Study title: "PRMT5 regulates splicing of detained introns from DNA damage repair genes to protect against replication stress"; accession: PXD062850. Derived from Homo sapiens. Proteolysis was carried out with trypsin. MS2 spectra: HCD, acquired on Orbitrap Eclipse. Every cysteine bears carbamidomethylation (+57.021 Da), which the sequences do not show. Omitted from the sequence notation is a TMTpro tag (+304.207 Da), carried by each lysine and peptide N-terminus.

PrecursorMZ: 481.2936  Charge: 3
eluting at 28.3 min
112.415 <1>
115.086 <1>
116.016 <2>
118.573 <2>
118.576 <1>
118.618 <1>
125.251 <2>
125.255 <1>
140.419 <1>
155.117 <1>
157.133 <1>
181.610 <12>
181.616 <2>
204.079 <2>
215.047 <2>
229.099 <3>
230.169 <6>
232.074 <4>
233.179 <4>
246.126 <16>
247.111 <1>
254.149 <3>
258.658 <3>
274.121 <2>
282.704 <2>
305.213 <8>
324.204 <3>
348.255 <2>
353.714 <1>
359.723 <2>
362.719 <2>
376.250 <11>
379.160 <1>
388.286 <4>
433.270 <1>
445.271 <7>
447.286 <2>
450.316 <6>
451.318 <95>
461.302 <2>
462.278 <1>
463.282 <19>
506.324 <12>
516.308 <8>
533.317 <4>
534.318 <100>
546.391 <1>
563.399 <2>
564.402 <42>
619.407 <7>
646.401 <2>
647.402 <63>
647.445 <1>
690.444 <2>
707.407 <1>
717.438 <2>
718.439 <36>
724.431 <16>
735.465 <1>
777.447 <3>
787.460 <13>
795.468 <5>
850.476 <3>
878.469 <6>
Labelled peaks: 451.32 -> y1 +K, 564.40 -> y2 +L, 282.70 -> y2^2, 724.43 -> y3 +C, 362.72 -> y3^2, 795.47 -> y4 +A, 376.25 -> b1 +A, 463.28 -> b2 +S, 534.32 -> b3 +A, 647.40 -> b4 +L, 718.44 -> b5 +A, 878.47 -> b6 +C, 546.39 -> y2-H2O, 707.41 -> y3-NH3, 445.27 -> b2-H2O, 516.31 -> b3-H2O, 348.26 -> a1, 506.32 -> a3, 619.41 -> a4, 690.44 -> a5, 850.48 -> a6, 204.08 -> AC-CO internal, 232.07 -> AC internal, 246.13 -> CL-CO internal, 274.12 -> CL internal, 305.21 -> tag ion
Rank 1: ASALACLK - firm
Formula: C51[13C]14H114N12[15N]4O17S
Monoisotopic mass: 1440.8620 Da
Precursor error: -2.1 ppm
Explained intensity: 82%
Bonds covered: 7 of 7
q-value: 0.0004
Organism: Homo sapiens
Measured neutral mass: 1440.859 Da
Residues whose order the peaks leave open: none